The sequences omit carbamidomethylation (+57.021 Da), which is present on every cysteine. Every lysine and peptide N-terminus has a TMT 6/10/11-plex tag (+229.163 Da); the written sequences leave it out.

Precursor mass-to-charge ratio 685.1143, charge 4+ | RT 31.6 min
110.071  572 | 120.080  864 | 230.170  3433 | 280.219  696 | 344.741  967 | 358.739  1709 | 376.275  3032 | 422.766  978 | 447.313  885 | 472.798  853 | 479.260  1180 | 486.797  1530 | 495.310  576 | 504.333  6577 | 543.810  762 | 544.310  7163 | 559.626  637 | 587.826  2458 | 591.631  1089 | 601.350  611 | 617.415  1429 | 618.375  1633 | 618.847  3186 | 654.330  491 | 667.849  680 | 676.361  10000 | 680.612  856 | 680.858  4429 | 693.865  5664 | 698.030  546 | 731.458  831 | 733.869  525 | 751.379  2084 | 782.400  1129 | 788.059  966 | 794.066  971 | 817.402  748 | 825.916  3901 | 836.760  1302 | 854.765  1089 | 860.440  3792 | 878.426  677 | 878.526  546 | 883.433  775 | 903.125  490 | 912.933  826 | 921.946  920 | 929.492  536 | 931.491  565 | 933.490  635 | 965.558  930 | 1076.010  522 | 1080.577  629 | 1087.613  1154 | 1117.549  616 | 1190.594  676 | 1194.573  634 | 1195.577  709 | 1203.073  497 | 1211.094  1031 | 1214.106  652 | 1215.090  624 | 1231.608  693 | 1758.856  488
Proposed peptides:
1. KEQQDSPDDRDSFLNQK	very strong, 99%
PTMs: only the fixed ones
Formula: C108[13C]12H192N29[15N]3O40
Monoisotopic mass: 2736.4287 Da
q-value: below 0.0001
Protein match: Serpin domain-containing protein (SERPINF2, A0ABI8AJH7)
Residues the ladder does not order: none
What each peak is: 376.275 y1; 504.333 y2; 618.375 y3; 731.458 y4; 878.526 y5; 965.558 y6; 1080.577 y7; 618.847 y8²⁺; 676.361 y9²⁺; 733.869 y10²⁺; 782.400 y11²⁺; 825.916 y12²⁺; 883.433 y13²⁺; 1076.010 y16²⁺; 358.739 b2²⁺; 422.766 b3²⁺; 486.797 b4²⁺; 1087.613 b5; 544.310 b5²⁺; 587.826 b6²⁺; 693.865 b8²⁺; 751.379 b9²⁺; 591.631 b11³⁺; 1117.549 b15²⁺; 788.059 b16³⁺; 601.350 y3-NH3; 667.849 y9-NH3²⁺; 817.402 y12-NH3²⁺; 878.426 b11-NH3²⁺; 921.946 b12-NH3²⁺; 680.612 parent-H2O⁴⁺; 680.858 parent-NH3⁴⁺; 120.080 imm(F); 230.170 tag ion

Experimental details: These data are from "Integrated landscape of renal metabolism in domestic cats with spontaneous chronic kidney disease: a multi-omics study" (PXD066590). The sample was taken from Felis catus. Conditions of this sample: material: kidney medulla. Proteolysis: trypsin. Data were collected on Orbitrap Fusion Lumos.